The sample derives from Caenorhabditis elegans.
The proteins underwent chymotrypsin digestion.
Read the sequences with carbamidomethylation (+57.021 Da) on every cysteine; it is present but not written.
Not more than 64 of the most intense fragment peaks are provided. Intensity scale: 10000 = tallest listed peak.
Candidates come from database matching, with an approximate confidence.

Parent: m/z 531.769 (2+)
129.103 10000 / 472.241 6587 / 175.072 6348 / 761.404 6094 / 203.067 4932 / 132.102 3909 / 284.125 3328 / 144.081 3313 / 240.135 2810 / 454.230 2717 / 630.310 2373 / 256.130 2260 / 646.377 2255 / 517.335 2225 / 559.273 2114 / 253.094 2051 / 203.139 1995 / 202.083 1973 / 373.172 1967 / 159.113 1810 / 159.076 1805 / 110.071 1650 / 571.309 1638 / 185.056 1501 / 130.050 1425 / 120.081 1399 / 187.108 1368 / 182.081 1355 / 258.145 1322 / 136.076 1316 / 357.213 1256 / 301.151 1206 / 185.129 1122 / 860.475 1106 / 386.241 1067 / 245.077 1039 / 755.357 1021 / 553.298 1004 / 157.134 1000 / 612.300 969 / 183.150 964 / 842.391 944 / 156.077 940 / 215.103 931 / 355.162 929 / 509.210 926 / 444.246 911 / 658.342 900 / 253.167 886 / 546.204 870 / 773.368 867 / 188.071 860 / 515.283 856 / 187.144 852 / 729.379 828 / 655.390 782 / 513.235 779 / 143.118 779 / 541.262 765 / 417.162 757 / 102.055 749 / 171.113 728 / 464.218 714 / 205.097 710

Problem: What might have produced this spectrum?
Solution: DSVDEKVSAL
Probability correct: 0.99

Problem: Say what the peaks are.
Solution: 102.055 = E immonium; 132.102 = y1; 175.072 = a2; 185.056 = b2-H2O; 185.129 = y2-H2O; 203.067 = b2; 203.139 = y2; 240.135 = internal-VSA-H2O; 258.145 = internal-VSA; 284.125 = b3-H2O; 355.162 = internal-DEK-H2O; 357.213 = internal-EKV; 373.172 = internal-DEK; 386.241 = internal-KVSA; 417.162 = b4; 444.246 = internal-EKVS; 472.241 = internal-VDEK; 517.335 = y5; 546.204 = b5; 646.377 = y6; 755.357 = b7-H2O; 761.404 = y7; 773.368 = b7; 842.391 = b8-H2O; 860.475 = y8

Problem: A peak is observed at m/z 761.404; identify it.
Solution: At m/z 761.404 the ion is y7, which denotes the last 7 residues (DEKVSAL), charge 1+.

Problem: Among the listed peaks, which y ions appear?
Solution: y1, y2, y5, y6, y7 and y8.

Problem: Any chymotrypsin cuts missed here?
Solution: No site was missed.